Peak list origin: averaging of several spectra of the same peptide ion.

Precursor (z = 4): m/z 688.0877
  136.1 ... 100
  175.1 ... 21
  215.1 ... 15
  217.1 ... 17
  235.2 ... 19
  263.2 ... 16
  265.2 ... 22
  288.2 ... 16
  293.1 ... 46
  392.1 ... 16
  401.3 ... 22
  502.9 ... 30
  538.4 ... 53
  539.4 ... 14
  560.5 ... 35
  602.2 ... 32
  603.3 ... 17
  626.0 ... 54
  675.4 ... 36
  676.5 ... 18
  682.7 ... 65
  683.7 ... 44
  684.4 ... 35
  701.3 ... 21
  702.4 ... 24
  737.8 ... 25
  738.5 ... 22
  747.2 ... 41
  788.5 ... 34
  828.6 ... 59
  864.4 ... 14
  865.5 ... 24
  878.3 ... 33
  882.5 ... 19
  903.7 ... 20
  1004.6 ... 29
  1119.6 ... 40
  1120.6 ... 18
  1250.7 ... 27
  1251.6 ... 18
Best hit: ENFNDVYIVYELMDTDLHHLLR
Reliability: 0.99
Cleavages seen: 15 of 21 | Order taken from the database: E1-Y7
Fragment matches:
136.1	imm. Y
682.7	y11++
828.6	y13++
626.0	y10++
538.4	y4+
747.2	y12++
1119.6	y9+
675.4	y5+
560.5	y9++
788.5	y6+
878.3	y14++
602.2	b5-H2O+
502.9	y8++
1004.6	y8+
1250.7	y10+
865.5	b7-NH3+
401.3	y3+
701.3	b6-H2O+
175.1	y1+
903.7	y7+
882.5	b7+
676.5	y5+ 13C
1251.6	y10+ 13C
1120.6	y9+ 13C
288.2	y2+
864.4	b7-H2O+ or b14-H2O++
539.4	y4+ 13C

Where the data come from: Sample source (organism): Zea mays. Ions fragmented via HCD. Fragment tolerance: 0.5 m/z.